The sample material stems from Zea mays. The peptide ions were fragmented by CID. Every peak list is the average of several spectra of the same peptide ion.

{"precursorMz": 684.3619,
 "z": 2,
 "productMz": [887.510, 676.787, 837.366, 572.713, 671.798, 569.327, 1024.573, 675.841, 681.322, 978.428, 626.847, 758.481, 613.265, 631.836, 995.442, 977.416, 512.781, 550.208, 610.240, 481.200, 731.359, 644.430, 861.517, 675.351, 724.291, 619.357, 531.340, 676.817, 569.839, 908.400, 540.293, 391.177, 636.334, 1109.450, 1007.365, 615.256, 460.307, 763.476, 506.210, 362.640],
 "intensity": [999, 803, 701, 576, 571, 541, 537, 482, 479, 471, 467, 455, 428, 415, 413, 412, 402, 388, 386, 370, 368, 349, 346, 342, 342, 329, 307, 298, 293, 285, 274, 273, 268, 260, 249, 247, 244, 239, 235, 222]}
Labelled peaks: {"362.640": "b6²⁺", "460.307": "y4", "481.200": "b4", "512.781": "y9²⁺", "531.340": "y5", "569.327": "y10²⁺", "610.240": "b5", "626.847": "y11²⁺", "644.430": "y6", "675.351": "precursor-H2O²⁺", "675.841": "precursor-NH3²⁺", "724.291": "b6", "758.481": "y7", "837.366": "b7", "887.510": "y8", "908.400": "b8", "977.416": "b9-H2O", "978.428": "b9-NH3", "995.442": "b9", "1024.573": "y9"}
Sequence: DDIHENIASILK, probability 99%
Modified residues: none
Elemental formula: C59H98N16O21
Calculated monoisotopic mass: 1366.7092 Da
Intensity explained: 54%
Bond coverage: 9 of 11